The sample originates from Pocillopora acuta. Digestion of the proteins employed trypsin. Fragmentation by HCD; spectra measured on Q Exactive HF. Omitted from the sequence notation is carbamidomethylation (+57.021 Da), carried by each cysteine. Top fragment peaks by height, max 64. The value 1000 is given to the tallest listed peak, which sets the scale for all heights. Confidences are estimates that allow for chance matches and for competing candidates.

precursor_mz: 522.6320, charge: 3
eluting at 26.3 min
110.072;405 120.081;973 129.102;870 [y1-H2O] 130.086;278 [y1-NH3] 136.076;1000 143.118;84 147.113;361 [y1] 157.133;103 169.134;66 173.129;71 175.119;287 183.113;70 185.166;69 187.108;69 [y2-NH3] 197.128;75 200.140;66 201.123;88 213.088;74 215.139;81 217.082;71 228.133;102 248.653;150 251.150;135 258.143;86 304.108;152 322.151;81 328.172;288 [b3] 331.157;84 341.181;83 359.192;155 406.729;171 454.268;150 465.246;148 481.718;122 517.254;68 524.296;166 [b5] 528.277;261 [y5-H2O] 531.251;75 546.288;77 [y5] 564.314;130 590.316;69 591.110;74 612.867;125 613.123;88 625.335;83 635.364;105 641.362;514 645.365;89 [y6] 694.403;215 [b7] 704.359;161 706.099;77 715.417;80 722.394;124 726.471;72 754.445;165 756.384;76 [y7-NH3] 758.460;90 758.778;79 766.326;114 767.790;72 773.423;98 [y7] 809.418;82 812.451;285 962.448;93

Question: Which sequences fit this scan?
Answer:
#1 RGNPVLGVQVQVDGK (near certain)

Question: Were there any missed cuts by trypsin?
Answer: 1 left uncut: after R1.

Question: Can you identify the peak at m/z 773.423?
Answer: The annotation at m/z 773.423 is y7, which stands for the last 7 residues (QVQVDGK), charge 1+.